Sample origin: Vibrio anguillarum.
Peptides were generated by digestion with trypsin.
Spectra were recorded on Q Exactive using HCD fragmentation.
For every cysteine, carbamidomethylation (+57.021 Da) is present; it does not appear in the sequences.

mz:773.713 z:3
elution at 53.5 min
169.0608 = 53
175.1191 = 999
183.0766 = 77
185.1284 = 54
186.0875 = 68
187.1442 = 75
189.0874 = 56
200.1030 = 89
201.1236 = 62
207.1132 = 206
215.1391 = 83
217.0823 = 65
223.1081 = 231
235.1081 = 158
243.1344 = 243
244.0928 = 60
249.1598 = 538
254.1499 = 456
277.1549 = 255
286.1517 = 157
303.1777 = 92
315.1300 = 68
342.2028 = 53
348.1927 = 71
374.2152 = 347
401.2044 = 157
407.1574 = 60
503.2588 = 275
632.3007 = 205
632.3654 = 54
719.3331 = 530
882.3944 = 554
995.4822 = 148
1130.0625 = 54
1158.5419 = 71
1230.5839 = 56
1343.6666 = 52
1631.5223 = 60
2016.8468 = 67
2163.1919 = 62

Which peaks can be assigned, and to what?
  175.1191 y1
  303.1777 y2
  374.2152 y3
  503.2588 y4
  632.3007 y5
  719.3331 y6
  882.3944 y7
  995.4822 y8
  1158.5419 y9
  401.2044 b4
  286.1517 y2-NH3
  254.1499 b3-H2O
  185.1284 internal-LA
  186.0875 internal-AN
  187.1442 internal-TL-CO
  189.0874 internal-SE-CO
  200.1030 internal-AQ
  207.1132 internal-AY-CO
  215.1391 internal-TL
  217.0823 internal-SE
  235.1081 internal-AY
  243.1344 internal-LE
  244.0928 internal-NE
  249.1598 internal-YL-CO
  277.1549 internal-YL
  315.1300 internal-ANE
  342.2028 internal-LEV
  348.1927 internal-YLA
  407.1574 internal-NEY

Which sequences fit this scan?
GTLEVANEYLAYLYSEEAQR
How sure: very strong

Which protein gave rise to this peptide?
Sulfate ABC transporter substrate-binding protein (EAY46_10370, A0ABR9Z4V3), residues 257 to 276; number of other genes with the same peptide: 2.